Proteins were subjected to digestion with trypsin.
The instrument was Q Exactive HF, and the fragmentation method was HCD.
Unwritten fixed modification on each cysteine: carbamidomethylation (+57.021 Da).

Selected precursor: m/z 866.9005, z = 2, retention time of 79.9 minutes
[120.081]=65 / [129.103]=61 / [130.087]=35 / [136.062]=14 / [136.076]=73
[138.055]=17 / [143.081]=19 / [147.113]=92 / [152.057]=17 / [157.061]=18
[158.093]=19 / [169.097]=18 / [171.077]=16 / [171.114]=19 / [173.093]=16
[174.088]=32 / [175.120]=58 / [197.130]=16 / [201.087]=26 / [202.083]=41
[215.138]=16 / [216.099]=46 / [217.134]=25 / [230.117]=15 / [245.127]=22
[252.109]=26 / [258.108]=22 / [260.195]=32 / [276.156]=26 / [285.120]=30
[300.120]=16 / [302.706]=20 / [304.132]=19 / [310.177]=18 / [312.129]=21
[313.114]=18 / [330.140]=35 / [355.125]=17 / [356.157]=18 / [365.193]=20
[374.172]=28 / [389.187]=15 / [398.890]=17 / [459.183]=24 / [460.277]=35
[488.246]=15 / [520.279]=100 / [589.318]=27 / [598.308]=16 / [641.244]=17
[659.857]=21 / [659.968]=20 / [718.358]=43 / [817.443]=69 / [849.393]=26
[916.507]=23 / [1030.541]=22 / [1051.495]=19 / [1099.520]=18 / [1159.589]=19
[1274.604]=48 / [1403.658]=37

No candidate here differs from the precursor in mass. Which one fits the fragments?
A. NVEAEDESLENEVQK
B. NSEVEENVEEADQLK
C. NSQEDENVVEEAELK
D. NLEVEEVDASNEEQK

Candidate C: NSQEDENVVEEAELK. Match counts for b and y ions: 1 for A, 3 for B, 14 for C and 1 for D.

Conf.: near certain, 99%
Interpreted peaks:
* 129.103 = y1-18
* 130.087 = y1-17
* 147.113 = y1
* 174.088 = a2
* 202.083 = b2
* 260.195 = y2
* 312.129 = b3-18
* 313.114 = b3-17
* 330.140 = b3
* 459.183 = b4
* 460.277 = y4
* 589.318 = y5
* 718.358 = y6
* 817.443 = y7
* 916.507 = y8
* 1030.541 = y9
* 1159.589 = y10
* 1274.604 = y11
* 1403.658 = y12